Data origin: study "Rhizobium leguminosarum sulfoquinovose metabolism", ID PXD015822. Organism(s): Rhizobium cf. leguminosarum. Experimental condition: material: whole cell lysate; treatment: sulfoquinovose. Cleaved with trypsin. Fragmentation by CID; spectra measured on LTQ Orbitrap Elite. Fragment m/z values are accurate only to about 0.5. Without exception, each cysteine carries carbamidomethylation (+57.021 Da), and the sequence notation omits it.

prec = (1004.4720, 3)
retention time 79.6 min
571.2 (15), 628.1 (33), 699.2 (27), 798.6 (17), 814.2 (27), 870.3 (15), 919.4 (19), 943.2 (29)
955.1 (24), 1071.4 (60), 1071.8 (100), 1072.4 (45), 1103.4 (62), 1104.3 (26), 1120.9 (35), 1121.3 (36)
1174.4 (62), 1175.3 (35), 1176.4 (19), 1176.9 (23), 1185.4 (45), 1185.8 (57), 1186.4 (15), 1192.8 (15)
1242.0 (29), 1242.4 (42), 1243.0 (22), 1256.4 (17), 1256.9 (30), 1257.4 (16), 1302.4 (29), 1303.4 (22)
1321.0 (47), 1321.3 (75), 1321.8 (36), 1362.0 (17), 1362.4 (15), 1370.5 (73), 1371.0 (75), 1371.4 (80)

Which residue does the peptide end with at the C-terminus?
Residue: arginine (R).

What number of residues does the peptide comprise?
Its length is 27 residues.

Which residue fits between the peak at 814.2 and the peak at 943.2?
The separation is 129.0, consistent with glutamate (E) at residue mass 129.0.

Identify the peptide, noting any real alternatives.
IDGNEIEVPDHYTLLQACEDAGAEVPR
Confidence: high, 99%

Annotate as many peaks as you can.
1071.8 [y19++]; 1321.3 [b24++]; 1371.0 [b25++]; 1174.4 [y11+]; 1103.4 [y10+]; 1185.8 [y21++]; 1242.4 [y22++]; 1121.3 [y20++]; 1175.3 [y11+ isotope]; 628.1 [y6+]; 1256.9 [b23++]; 1302.4 [y12+]; 943.2 [y9+]; 699.2 [y7+]; 814.2 [y8+]; 1104.3 [y10+ isotope]; 955.1 [b17++]; 1303.4 [y12+ isotope]; 919.4 [b16++]; 798.6 [b14++]; 1362.0 [b25-NH3++ or b25-H2O++]; 870.3 [b8+]; 1192.8 [b21++]; 571.2 [y5+]

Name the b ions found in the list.
b8, b14, b16, b17, b21, b23, b24 and b25.

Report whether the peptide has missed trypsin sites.
None were missed.

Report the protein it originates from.
NADH-quinone oxidoreductase (B5P46_11460, A0A4Q1UBD5, Rhizobium leguminosarum), residues 6 to 32; it is shared, with other genes numbering 8.

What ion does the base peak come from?
m/z 1071.8 is y19++: the last 19 residues (PDHYTLLQACEDAGAEVPR), charge 2+.